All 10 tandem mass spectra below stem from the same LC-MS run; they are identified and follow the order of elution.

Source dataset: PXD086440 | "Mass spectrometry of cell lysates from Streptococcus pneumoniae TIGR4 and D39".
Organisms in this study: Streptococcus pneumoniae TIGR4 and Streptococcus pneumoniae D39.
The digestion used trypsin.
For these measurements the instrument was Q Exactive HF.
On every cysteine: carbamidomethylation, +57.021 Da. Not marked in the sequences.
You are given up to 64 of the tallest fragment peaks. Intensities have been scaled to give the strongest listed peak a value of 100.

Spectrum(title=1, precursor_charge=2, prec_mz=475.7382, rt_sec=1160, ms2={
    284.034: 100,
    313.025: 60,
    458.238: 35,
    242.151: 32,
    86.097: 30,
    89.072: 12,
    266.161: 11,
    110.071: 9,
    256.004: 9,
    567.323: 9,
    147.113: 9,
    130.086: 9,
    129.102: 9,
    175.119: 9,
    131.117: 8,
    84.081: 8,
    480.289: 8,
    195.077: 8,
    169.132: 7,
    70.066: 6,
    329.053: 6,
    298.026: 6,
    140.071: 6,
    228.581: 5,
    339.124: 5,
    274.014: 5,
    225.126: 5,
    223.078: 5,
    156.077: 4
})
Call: [Gln->pyro-Glu]-QTGNSPVHK
Match probability: 90%
Elemental formula: C40H63N13O14
Monoisotopic mass: 949.4617 Da
Mass error: +0.1 ppm
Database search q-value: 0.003
From protein: Formate acetyltransferase (pflB, A0A0H2ZQE4)
Taxon: Streptococcus pneumoniae
Peak labels:
- immonium P, 70.066
- immonium K-NH3, 84.081
- immonium H, 110.071
- y1-H2O, 129.102
- y1-NH3, 130.086
- y1, 147.113
- b2-H2O, 195.077
- y2-H2O, 266.161
- y4, 480.289
- y5, 567.323

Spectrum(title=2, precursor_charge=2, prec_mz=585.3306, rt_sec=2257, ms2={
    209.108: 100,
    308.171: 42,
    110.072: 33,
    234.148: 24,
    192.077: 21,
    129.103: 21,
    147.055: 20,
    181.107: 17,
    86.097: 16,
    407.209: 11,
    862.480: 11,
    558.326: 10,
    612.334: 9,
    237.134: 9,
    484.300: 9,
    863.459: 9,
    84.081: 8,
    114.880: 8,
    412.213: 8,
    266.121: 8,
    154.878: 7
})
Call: AHVHIQHLSK
Match probability: 90%
Elemental formula: C52H84N18O13
Monoisotopic mass: 1168.6465 Da
Mass error: +0.1 ppm
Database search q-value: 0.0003
From protein: Dihydroorotase (pyrC, Q97QN4)
Taxon: Streptococcus pneumoniae
Peak labels:
- immonium K-NH3, 84.081
- immonium L/I, 86.097
- immonium H, 110.072
- y1-H2O, 129.103
- a2, 181.107
- y2, 234.148
- int(HV), 237.134
- b3, 308.171
- b7++, 412.213
- b5, 558.326
- y7, 862.480

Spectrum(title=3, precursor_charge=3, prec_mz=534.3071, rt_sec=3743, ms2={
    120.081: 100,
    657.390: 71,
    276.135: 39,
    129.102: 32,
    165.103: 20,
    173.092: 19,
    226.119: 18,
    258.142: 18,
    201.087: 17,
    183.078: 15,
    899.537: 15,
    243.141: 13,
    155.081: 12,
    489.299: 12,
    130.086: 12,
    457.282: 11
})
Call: EAIFQINKPATLQK
Match probability: 90%
Elemental formula: C73H121N19O21
Monoisotopic mass: 1599.8984 Da
Mass error: +0.6 ppm
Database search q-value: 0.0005
From protein: site-specific DNA-methyltransferase (adenine-specific) (SPD_0782, A0A0H2ZMF0)
Taxon: Streptococcus pneumoniae
Peak labels:
- immonium F, 120.081
- y1-H2O, 129.102
- y1-NH3, 130.086
- a2, 173.092
- b2-H2O, 183.078
- b2, 201.087
- y2-NH3, 258.142
- int(FQ), 276.135
- y4, 489.299
- y6, 657.390
- y8, 899.537

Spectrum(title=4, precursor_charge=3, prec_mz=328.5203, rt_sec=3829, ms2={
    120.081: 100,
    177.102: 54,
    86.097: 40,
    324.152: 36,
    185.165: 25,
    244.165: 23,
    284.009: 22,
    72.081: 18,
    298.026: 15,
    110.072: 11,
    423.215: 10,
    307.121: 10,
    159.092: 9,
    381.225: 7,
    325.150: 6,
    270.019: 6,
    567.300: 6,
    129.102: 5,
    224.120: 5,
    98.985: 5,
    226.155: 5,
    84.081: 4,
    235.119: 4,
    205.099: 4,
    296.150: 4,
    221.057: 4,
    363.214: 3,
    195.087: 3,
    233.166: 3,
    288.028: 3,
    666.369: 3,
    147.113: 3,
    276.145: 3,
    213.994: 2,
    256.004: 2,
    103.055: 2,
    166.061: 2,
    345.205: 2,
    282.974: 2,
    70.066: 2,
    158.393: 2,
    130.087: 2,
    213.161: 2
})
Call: GFLVWHPK
Match probability: 99%
Elemental formula: C50H70N12O9
Monoisotopic mass: 982.5389 Da
Mass error: +0.2 ppm
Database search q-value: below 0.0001
From protein: Non-heme iron-containing ferritin (SPD_1402, A0A0H2ZMB7)
Taxon: Streptococcus pneumoniae
Peak labels:
- immonium P, 70.066
- immonium V, 72.081
- immonium K-NH3, 84.081
- immonium L/I, 86.097
- immonium H, 110.072
- immonium F, 120.081
- y1-H2O, 129.102
- y1-NH3, 130.087
- y1, 147.113
- immonium W, 159.092
- a2, 177.102
- int(LV-CO), 185.165
- b2, 205.099
- int(LV), 213.161
- y2-H2O, 226.155
- int(HP), 235.119
- y2, 244.165
- y3-H2O, 363.214
- y3, 381.225
- int(VWH), 423.215
- y4, 567.300
- y5, 666.369

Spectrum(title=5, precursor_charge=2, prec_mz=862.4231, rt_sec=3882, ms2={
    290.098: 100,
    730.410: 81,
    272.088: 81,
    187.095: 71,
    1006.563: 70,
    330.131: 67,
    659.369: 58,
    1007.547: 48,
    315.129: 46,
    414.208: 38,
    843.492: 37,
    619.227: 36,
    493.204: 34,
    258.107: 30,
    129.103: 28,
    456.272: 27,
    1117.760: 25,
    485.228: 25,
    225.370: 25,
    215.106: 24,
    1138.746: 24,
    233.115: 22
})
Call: SSDVDDVYIAGEQVVK
Match probability: 90%
Elemental formula: C74H118N18O29
Monoisotopic mass: 1722.8312 Da
Mass error: +0.3 ppm
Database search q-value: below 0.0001
From protein: Atz/Trz family protein (SPD_1190, A0A0H2ZLS2)
Taxon: Streptococcus pneumoniae
Peak labels:
- y1-H2O, 129.103
- int(EQ), 258.107
- b3-H2O, 272.088
- b3, 290.098
- int(GEQ), 315.129
- int(DVD), 330.131
- b6, 619.227
- y6, 659.369
- y7, 730.410
- y8, 843.492
- y9, 1006.563

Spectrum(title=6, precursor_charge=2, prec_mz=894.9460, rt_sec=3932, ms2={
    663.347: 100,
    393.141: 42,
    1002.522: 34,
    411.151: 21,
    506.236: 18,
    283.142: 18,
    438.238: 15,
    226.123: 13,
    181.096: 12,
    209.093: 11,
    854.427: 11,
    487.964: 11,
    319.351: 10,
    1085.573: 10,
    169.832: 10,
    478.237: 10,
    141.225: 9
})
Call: QPDSLVM[Oxidation]PEIPQGSFK
Match probability: 90%
Elemental formula: C79H125N19O26S
Monoisotopic mass: 1787.8764 Da
Mass error: +0.6 ppm
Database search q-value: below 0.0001
From protein: Capsular polysaccharide biosynthesis protein Cps4K (cps4K, A0A0H2UNG2)
Taxon: Streptococcus pneumoniae
Peak labels:
- b2-NH3, 209.093
- b2, 226.123
- int(PQG), 283.142
- b4-NH3, 411.151
- y4, 438.238
- y6, 663.347
- y9, 1002.522

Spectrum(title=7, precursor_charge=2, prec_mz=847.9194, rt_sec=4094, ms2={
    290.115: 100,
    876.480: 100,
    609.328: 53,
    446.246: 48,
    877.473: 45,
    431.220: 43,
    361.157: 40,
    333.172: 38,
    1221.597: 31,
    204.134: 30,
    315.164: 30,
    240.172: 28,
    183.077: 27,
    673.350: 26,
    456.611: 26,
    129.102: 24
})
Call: TGMALTDEPGIYIEGK
Match probability: 90%
Elemental formula: C74H119N17O26S
Monoisotopic mass: 1693.8233 Da
Mass error: +0.6 ppm
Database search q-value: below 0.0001
From protein: Peptidase M24 family protein (SP_0187, A0A0H2UN49)
Taxon: Streptococcus pneumoniae
Peak labels:
- y1-H2O, 129.102
- y2, 204.134
- b3, 290.115
- y3-H2O, 315.164
- y3, 333.172
- b4, 361.157
- y5, 609.328
- int(PGIYIE), 673.350
- y8, 876.480
- y11, 1221.597

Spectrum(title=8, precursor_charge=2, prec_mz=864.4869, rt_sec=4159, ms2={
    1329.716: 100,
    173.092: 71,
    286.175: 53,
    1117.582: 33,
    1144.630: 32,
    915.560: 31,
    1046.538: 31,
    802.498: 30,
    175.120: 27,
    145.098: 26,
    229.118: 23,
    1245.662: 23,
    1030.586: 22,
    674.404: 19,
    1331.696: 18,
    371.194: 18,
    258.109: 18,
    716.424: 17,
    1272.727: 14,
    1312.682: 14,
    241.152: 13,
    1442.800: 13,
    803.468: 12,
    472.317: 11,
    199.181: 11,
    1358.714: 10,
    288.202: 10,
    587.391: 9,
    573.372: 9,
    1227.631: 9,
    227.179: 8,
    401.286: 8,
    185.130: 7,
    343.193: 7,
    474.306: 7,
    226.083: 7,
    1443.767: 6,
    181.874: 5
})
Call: TALIGQNDIQTTALIR
Match probability: 99%
Elemental formula: C74H130N22O25
Monoisotopic mass: 1726.9577 Da
Mass error: +0.9 ppm
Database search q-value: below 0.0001
From protein: ABC transporter, ATP-binding protein (SPD_2057, A0A0H2ZME2)
Taxon: Streptococcus pneumoniae
Peak labels:
- a2, 145.098
- b2, 173.092
- y1, 175.120
- int(AL), 185.130
- int(DI), 229.118
- b3, 286.175
- y2, 288.202
- y3, 401.286
- y4, 472.317
- y5, 573.372
- y8, 915.560
- y9, 1030.586
- y10, 1144.630
- y12-NH3, 1312.682
- y12, 1329.716
- y13, 1442.800

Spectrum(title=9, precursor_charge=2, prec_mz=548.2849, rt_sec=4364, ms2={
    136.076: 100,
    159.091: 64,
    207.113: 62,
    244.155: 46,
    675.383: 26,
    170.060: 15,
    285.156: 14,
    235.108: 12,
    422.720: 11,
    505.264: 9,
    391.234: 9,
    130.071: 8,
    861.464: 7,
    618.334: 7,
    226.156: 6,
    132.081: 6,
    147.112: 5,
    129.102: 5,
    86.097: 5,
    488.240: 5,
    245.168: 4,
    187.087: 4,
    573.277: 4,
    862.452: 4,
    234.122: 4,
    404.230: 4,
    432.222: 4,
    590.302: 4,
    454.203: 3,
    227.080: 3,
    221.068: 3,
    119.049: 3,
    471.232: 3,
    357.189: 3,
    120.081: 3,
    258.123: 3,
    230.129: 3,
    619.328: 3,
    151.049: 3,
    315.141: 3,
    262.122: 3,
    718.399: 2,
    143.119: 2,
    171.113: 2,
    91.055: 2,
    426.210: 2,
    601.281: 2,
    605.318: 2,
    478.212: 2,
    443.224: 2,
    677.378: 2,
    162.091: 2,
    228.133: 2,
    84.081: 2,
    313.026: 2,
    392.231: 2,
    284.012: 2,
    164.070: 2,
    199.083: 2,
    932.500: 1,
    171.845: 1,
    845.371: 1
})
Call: YAWGINFPK
Match probability: 99%
Elemental formula: C55H74N12O12
Monoisotopic mass: 1094.5549 Da
Mass error: +0.3 ppm
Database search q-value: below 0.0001
From protein: Proline--tRNA ligase (proS, Q04MI4)
Taxon: Streptococcus pneumoniae
Peak labels:
- immonium K-NH3, 84.081
- immonium L/I, 86.097
- immonium F, 120.081
- y1-H2O, 129.102
- immonium Y, 136.076
- int(GI-CO), 143.119
- y1, 147.112
- immonium W, 159.091
- int(GI), 171.113
- a2, 207.113
- y2-H2O, 226.156
- int(IN), 228.133
- int(AW-CO), 230.129
- b2, 235.108
- int(AW), 258.123
- int(GIN), 285.156
- y3, 391.234
- y7-NH3++, 422.720
- int(GINF), 432.222
- int(WGIN), 471.232
- b4, 478.212
- b5-H2O, 573.277
- y6, 675.383
- y7, 861.464
- y8, 932.500

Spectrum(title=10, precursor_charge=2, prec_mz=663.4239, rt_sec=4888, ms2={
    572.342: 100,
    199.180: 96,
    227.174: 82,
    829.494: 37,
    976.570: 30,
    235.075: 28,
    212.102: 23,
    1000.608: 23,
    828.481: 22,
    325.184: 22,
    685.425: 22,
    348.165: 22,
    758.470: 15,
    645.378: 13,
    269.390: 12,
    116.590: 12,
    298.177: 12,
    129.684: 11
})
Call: LLVTTLLPNITK
Match probability: 90%
Elemental formula: C62H112N14O17
Monoisotopic mass: 1324.8330 Da
Mass error: +0.2 ppm
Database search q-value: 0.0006
From protein: Trk system potassium uptake protein TrkA (SPD_0430, A0A0H2ZLN5)
Taxon: Streptococcus pneumoniae
Peak labels:
- a2, 199.180
- int(PN), 212.102
- b2, 227.174
- int(LPN), 325.184
- y5, 572.342
- y6, 685.425
- y9, 1000.608